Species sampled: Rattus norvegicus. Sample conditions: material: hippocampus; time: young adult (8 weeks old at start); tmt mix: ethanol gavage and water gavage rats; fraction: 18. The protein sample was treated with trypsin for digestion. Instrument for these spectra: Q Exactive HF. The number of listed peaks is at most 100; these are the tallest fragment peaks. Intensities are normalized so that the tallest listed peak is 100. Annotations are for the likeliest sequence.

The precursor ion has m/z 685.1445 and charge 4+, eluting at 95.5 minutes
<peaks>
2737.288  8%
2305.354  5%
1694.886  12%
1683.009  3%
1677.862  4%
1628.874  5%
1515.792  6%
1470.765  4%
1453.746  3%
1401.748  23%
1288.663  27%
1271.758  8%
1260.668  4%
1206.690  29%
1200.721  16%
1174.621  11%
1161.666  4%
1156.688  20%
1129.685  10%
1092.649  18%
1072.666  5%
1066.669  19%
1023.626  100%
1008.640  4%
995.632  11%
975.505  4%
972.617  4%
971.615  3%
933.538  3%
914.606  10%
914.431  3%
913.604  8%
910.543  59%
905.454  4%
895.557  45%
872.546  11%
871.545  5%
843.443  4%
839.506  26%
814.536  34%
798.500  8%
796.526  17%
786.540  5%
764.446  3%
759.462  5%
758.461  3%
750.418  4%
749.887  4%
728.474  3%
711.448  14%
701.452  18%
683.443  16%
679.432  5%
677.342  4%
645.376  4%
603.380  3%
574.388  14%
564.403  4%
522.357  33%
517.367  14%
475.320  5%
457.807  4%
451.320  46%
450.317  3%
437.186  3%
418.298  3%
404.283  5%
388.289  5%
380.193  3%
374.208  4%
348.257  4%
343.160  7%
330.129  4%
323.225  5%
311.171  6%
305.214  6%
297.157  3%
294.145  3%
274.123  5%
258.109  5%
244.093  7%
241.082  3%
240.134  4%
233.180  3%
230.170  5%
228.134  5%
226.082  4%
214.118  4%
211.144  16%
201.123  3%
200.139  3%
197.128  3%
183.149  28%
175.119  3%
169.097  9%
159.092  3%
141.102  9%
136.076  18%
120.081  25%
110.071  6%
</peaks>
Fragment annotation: immonium H at 110.071; immonium Y at 136.076; internal LP-CO at 183.149; internal NL-CO at 200.139; internal LP at 211.144; internal NL at 228.134; whole tag at 305.214; internal PIY at 374.208; y1 at 451.320; b2 at 475.320; y2 at 522.357; b3 at 574.388; y8-NH3(2+) at 603.380; b4 at 711.448; b11-NH3(2+) at 749.887; y4 at 798.500; b5 at 839.506; y5 at 895.557; b6 at 910.543; a7 at 995.632; y6 at 1008.640; b7 at 1023.626; b8 at 1174.621; a9 at 1260.668; b9 at 1288.663; b10 at 1401.748; b11 at 1515.792; b12 at 1628.874
Ranking: {"(tmtpro)-GLVHQAIC(triox)NLNITLPIYAK(tmtpro)": "highly likely"}
Modifications: a TMTpro tag on the N-terminus, trioxidation on C8 and a TMTpro tag on K19
Mass error: -0.2 ppm
Intensity explained: 51%
Backbone bonds with an ion: 16 of 18
Neutral mass: 2736.549 Da